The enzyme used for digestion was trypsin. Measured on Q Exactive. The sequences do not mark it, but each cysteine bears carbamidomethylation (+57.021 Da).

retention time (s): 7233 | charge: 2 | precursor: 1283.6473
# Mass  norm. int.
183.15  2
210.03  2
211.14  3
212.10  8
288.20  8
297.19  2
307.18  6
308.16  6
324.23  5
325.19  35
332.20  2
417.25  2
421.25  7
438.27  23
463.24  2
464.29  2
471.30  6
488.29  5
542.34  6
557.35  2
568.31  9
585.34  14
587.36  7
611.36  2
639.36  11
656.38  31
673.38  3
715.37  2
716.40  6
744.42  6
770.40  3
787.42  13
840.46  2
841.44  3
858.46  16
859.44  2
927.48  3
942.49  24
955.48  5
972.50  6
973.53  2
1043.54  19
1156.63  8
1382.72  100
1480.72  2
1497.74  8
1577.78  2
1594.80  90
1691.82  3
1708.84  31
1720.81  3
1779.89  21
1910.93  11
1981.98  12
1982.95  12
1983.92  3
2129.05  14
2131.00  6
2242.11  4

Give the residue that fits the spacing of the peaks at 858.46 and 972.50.
The two peaks differ by 114.04; this matches asparagine (N), residue mass 114.04.

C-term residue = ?
Arginine (R)

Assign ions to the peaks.
183.15 int. PI-CO
211.14 int. PI
212.10 b2
288.20 y2
297.19 a3
307.18 b3-H2O
308.16 b3-NH3
324.23 int. PII
325.19 b3
332.20 int. IFA
417.25 y3
421.25 b4-NH3
438.27 b4
463.24 int. IFAM
471.30 int. PIIF
488.29 y4
542.34 int. PIIFA
557.35 a5
568.31 b5-NH3
585.34 b5
587.36 y5
639.36 b6-NH3
656.38 b6
673.38 int. PIIFAM
716.40 y6
770.40 b7-NH3
787.42 b7
841.44 b8-NH3
858.46 b8
942.49 y8
955.48 b9-NH3
972.50 b9
1043.54 y9
1156.63 y10
1382.72 y12
1480.72 y13-NH3
1497.74 y13
1577.78 y14-NH3
1594.80 y14
1691.82 y15-NH3
1708.84 y15
1779.89 y16
1910.93 y17
2129.05 y19
2242.11 y20

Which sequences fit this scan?
NPIIFAMANPDPEITPEEVAEIR (99%)